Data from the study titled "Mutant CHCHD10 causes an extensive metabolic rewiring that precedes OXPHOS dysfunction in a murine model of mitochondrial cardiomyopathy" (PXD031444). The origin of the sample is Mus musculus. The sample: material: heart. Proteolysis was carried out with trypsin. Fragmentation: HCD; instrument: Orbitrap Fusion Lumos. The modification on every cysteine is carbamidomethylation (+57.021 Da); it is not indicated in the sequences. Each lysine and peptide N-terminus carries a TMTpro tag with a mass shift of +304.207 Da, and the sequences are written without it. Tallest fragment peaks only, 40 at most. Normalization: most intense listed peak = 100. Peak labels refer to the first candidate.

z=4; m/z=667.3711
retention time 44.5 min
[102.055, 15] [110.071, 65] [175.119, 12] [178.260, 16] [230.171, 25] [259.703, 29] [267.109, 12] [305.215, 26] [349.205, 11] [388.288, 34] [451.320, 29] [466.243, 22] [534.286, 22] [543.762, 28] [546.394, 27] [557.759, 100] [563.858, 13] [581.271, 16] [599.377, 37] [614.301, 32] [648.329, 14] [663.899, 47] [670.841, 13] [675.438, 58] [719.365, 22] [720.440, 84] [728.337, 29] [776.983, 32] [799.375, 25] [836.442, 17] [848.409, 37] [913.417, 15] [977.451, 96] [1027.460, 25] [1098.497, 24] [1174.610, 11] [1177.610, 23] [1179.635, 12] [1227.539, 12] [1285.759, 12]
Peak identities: 451.320 y1 +K, 563.858 y4^2+ +ENK, 599.377 y5^2+ +A, 663.899 y6^2+ +E, 720.440 y7^2+ +L, 776.983 y8^2+ +L, 534.286 b2 +ND, 648.329 b3 +N, 719.365 b4 +A, 848.409 b5 +E, 977.451 b6 +E, 557.759 b7^2+ +H, 614.301 b8^2+ +L, 670.841 b9^2+ +L, 267.109 internal-EH, 102.055 imm. E, 110.071 imm. H, 305.215 whole tag
Peptide matches:
* NDNAEEHLLEAENKK - 99%
PTMs: only the fixed ones | Chemical formula: C96[13C]21H191N25[15N]6O38 | Bond coverage: 11 of 14 | Organism: Mus musculus | Order taken from the database: N1-D2, E12-K14